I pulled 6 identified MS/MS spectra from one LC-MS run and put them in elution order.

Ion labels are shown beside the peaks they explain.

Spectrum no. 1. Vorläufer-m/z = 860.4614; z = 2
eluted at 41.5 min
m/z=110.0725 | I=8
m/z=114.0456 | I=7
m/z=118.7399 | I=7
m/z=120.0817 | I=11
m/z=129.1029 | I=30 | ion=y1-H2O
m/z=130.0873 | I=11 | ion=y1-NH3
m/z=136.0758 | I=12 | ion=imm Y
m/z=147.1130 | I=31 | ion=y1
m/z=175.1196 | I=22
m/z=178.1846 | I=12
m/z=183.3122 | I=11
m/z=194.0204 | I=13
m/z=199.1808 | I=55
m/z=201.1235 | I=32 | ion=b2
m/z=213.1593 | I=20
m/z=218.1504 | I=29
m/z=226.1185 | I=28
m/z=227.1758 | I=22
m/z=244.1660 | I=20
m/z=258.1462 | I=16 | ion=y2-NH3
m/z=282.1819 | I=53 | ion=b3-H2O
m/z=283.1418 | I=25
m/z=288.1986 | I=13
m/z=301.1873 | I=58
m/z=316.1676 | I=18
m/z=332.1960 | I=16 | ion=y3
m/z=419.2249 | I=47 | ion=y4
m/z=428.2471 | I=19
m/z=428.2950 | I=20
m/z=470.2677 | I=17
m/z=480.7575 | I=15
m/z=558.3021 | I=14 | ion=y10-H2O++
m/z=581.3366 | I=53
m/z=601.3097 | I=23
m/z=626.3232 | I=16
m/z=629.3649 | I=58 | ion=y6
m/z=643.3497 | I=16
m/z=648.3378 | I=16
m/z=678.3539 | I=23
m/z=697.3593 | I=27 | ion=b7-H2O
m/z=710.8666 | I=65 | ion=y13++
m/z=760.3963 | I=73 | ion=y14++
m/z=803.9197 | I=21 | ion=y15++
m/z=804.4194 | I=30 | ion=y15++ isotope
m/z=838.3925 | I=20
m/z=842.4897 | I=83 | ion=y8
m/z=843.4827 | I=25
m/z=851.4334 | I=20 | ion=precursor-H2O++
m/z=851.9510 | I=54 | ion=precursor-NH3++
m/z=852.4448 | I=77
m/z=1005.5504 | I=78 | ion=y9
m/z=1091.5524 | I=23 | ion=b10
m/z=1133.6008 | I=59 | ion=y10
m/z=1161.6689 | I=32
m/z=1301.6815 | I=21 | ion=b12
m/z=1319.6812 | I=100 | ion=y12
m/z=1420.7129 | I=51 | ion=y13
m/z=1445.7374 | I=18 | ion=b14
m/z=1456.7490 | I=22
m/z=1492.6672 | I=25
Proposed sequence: LSVTGEQYGRPISGQK, probability 99%
Mass error: +7.6 ppm
Cleavages seen: 12 of 15

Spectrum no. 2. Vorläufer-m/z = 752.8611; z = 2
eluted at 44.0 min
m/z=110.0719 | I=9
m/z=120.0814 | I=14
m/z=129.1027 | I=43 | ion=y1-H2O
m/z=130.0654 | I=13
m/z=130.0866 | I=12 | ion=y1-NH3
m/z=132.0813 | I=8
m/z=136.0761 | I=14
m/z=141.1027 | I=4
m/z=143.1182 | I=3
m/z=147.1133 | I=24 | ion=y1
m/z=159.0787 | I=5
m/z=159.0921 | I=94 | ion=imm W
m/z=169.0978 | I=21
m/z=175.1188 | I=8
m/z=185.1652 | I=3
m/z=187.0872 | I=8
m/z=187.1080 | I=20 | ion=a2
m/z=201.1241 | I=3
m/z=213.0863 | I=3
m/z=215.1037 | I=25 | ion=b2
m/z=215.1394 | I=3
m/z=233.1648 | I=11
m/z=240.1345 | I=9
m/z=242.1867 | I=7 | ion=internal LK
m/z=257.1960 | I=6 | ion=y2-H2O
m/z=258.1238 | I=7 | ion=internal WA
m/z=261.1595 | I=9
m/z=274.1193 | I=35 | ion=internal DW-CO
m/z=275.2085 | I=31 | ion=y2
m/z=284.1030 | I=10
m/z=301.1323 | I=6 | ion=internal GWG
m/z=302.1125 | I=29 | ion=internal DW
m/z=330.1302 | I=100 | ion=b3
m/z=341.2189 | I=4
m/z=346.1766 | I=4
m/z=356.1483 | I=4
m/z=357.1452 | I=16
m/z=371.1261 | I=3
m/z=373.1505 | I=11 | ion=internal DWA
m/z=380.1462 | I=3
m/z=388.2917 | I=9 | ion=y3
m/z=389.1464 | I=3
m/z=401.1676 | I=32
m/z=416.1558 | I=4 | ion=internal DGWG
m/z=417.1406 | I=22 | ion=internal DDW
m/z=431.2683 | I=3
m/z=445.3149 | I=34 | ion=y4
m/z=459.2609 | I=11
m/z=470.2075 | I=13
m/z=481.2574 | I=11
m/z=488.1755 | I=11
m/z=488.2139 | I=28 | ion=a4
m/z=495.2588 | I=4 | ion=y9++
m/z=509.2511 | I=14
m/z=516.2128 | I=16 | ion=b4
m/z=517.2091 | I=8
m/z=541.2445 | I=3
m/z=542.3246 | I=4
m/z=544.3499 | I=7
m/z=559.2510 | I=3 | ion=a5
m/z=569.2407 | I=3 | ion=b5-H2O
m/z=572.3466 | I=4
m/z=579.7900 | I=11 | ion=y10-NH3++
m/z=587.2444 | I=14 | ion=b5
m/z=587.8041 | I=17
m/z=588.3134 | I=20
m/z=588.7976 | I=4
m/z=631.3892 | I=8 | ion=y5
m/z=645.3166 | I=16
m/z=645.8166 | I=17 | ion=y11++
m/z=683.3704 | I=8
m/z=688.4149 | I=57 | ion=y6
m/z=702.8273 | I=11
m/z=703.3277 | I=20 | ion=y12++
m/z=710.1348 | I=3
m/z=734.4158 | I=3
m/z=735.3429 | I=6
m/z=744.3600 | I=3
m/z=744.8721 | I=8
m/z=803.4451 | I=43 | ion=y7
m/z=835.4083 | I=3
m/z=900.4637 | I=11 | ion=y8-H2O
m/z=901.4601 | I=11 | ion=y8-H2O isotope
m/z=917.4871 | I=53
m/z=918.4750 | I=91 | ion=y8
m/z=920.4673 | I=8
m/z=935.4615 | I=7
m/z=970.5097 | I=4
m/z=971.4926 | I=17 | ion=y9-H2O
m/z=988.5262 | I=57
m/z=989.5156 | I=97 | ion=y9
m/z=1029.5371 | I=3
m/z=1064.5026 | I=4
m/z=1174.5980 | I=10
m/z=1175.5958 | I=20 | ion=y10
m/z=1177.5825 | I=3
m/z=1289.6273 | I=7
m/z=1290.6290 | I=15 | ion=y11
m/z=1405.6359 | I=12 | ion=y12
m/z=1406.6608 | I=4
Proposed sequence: VDDWAN[+0.9840]DGWGLKK, probability 98%
Mass error: +5.5 ppm
Cleavages seen: 12 of 12

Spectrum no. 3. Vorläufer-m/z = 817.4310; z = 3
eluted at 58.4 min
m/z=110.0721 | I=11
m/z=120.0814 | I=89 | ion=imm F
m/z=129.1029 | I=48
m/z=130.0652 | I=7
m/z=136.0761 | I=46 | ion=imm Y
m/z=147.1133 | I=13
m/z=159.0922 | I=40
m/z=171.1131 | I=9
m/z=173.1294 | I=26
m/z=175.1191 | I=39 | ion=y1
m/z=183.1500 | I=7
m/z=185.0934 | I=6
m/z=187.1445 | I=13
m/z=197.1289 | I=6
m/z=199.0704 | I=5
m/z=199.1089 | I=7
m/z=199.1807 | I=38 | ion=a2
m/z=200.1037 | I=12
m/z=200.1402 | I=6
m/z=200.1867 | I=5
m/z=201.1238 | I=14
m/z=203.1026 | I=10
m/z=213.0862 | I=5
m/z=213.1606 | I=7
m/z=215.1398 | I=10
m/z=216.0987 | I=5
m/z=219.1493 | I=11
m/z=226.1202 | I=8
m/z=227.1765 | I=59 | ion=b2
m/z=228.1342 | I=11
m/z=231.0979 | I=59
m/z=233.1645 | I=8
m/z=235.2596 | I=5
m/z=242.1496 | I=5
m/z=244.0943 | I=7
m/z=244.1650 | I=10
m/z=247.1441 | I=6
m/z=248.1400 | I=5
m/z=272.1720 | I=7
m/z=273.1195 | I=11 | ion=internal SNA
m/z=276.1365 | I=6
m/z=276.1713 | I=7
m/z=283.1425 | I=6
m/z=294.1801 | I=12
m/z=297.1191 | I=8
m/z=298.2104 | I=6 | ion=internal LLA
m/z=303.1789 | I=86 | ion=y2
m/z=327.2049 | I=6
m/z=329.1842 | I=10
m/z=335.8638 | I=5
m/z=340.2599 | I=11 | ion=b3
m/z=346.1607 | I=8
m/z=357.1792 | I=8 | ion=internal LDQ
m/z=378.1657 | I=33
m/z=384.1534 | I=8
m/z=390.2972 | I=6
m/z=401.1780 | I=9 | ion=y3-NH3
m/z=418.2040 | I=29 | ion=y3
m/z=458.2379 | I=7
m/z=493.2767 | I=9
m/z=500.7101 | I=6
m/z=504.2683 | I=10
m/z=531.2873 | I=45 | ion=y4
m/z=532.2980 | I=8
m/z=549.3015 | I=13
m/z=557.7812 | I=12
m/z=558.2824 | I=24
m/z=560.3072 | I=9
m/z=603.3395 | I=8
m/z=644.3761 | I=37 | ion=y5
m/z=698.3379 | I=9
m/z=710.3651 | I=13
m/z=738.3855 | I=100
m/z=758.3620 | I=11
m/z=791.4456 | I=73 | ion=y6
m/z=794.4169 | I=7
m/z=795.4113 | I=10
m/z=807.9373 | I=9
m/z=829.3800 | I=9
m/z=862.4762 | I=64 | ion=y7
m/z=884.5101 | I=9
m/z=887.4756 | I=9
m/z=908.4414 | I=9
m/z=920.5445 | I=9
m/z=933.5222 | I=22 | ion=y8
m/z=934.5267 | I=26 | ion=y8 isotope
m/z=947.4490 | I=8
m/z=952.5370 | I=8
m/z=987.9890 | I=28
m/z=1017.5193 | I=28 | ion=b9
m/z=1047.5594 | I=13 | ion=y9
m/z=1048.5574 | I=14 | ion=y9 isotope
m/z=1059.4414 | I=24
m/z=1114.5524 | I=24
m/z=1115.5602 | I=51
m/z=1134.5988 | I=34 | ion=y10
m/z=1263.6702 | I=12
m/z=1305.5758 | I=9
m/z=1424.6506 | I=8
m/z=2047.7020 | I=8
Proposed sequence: LLLAEQGYEVAQSNAAFILDQR at M+1, probability 90%
Cleavages seen: 13 of 21

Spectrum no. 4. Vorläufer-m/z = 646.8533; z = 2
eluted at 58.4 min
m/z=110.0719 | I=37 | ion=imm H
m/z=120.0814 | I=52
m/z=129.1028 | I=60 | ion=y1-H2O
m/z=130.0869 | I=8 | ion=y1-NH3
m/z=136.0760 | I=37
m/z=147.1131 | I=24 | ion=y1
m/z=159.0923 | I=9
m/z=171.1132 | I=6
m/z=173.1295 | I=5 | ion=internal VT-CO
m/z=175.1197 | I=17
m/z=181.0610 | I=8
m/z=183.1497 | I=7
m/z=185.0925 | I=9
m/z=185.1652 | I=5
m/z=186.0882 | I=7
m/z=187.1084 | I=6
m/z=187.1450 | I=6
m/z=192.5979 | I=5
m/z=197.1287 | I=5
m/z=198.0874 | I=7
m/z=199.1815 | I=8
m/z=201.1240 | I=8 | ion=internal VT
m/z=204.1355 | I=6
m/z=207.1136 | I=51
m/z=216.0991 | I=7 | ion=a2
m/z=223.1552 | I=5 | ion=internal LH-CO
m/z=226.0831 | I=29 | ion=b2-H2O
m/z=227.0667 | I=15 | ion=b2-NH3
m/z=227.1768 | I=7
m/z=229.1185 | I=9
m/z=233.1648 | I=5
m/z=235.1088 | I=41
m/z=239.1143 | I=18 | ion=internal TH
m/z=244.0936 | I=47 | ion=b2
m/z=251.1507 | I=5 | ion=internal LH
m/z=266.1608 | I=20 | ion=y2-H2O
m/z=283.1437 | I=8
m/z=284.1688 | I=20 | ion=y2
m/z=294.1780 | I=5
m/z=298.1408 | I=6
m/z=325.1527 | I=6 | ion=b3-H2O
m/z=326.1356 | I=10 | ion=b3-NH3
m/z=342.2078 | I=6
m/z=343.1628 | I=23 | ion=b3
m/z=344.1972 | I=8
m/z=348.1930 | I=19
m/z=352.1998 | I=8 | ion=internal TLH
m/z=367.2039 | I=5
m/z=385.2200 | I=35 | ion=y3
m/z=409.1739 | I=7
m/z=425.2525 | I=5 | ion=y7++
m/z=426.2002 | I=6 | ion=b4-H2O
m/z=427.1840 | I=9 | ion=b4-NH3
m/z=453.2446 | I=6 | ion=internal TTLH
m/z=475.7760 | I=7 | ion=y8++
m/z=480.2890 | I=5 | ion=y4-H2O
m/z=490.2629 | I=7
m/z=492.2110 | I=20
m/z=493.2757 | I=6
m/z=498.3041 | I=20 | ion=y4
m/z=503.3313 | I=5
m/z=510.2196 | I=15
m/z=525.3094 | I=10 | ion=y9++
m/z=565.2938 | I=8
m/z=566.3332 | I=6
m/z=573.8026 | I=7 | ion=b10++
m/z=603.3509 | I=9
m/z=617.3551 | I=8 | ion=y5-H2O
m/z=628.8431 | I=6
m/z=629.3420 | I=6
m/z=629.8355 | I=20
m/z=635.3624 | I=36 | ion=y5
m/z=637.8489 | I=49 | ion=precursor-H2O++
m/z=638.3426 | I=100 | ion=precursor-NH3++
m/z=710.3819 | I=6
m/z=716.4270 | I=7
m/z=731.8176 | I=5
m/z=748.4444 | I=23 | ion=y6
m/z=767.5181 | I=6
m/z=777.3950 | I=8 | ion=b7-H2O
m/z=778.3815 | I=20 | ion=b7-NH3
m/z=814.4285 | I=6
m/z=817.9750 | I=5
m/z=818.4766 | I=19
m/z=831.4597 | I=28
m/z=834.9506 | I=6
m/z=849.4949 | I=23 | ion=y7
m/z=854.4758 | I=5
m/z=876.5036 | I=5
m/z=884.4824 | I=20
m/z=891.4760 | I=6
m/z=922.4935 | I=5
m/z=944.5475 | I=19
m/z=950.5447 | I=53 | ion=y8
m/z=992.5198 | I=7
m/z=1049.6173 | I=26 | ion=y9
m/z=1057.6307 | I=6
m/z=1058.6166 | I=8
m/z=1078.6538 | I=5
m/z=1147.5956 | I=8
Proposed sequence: QDVTTLHITHK, probability 99%
Mass error: +2.8 ppm
Cleavages seen: 9 of 10

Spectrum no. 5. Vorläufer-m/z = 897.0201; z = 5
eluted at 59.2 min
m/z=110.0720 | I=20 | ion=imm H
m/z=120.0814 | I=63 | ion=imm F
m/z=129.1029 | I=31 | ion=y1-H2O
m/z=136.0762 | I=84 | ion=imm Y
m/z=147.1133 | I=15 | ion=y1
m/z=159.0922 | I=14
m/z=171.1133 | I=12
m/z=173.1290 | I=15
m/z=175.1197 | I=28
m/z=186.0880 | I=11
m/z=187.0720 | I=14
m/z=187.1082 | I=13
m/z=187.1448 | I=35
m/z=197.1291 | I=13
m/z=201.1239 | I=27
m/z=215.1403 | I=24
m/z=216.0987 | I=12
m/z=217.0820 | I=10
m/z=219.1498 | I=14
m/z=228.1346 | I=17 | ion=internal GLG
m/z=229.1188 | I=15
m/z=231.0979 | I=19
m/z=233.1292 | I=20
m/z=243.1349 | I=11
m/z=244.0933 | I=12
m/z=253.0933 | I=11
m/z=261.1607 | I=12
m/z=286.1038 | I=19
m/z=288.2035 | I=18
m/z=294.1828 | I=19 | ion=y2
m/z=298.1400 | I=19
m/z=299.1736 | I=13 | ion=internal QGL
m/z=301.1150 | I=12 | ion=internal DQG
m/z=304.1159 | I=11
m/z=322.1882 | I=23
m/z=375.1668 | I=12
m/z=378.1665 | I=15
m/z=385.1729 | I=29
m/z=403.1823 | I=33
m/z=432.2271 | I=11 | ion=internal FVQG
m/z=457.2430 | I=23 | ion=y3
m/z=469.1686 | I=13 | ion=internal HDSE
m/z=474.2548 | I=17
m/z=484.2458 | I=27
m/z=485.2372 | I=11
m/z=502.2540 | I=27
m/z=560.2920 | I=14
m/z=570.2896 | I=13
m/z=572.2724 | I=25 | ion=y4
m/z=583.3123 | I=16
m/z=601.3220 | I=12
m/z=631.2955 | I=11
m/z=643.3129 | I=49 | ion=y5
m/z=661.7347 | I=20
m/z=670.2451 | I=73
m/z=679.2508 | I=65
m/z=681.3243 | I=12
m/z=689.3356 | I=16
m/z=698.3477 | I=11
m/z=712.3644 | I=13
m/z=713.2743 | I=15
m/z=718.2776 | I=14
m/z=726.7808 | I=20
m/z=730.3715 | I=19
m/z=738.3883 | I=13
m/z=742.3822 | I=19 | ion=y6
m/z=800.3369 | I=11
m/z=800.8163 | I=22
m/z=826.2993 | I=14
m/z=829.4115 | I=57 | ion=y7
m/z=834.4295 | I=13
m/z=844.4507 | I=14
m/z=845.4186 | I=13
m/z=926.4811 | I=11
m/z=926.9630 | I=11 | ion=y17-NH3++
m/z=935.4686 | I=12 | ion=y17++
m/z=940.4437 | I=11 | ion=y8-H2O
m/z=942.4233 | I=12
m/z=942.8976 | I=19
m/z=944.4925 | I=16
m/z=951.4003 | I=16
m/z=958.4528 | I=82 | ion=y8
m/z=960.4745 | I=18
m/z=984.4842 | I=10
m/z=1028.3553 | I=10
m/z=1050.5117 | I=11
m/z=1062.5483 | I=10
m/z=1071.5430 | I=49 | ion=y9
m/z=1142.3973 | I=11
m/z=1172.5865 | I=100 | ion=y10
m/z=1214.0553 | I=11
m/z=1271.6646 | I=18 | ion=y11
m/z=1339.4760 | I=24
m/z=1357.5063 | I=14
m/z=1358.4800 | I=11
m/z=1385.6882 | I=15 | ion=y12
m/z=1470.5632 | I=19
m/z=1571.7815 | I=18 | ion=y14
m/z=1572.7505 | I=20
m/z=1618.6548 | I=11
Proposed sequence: [+42.0106]-GPRDQGSRHDSEQDNSDNNTIFVQGLGENVTIESVADYFK, probability 90%
Mass error: +4.5 ppm
Cleavages seen: 14 of 39

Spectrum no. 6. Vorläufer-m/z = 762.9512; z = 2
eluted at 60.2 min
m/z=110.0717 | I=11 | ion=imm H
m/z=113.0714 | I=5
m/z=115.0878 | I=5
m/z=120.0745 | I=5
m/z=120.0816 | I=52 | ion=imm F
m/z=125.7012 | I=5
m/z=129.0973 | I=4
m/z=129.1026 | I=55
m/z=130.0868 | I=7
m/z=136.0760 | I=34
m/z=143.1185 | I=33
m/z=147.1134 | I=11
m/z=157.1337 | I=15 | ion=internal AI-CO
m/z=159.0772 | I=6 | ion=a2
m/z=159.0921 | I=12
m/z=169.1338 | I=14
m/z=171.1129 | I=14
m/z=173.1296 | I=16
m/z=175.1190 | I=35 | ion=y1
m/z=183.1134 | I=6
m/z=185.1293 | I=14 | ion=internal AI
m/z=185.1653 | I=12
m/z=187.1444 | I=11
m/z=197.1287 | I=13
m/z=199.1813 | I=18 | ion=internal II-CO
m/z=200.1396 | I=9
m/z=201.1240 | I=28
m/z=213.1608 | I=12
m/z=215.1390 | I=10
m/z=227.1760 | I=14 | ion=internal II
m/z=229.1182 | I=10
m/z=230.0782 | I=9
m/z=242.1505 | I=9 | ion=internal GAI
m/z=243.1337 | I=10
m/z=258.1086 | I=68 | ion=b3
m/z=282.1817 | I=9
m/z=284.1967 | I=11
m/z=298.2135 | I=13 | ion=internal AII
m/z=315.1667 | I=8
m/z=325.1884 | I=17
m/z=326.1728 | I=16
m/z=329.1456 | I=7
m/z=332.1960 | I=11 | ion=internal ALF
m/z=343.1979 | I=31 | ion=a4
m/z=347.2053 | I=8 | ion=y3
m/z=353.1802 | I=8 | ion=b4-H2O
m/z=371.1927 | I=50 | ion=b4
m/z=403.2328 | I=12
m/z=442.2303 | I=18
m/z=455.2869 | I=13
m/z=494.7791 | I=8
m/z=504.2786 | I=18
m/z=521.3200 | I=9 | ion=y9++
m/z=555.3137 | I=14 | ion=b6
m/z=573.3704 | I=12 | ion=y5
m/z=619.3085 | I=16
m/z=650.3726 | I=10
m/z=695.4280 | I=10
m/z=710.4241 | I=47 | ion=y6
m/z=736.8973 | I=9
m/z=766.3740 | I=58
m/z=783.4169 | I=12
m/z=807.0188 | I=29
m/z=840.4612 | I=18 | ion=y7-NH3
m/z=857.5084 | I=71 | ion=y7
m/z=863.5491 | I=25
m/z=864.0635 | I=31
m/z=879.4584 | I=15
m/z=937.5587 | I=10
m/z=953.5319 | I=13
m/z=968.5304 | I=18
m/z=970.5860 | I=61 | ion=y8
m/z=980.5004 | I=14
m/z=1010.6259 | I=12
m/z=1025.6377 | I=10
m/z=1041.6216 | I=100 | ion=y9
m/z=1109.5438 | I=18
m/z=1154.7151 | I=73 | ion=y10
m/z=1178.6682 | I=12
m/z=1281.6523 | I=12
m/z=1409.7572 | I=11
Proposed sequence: EGAIIALFHLLATR, probability 99%
Mass error: +3.6 ppm
Cleavages seen: 9 of 13

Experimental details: In terms of species, the sample is from Homo sapiens. Method used for fragmentation: HCD.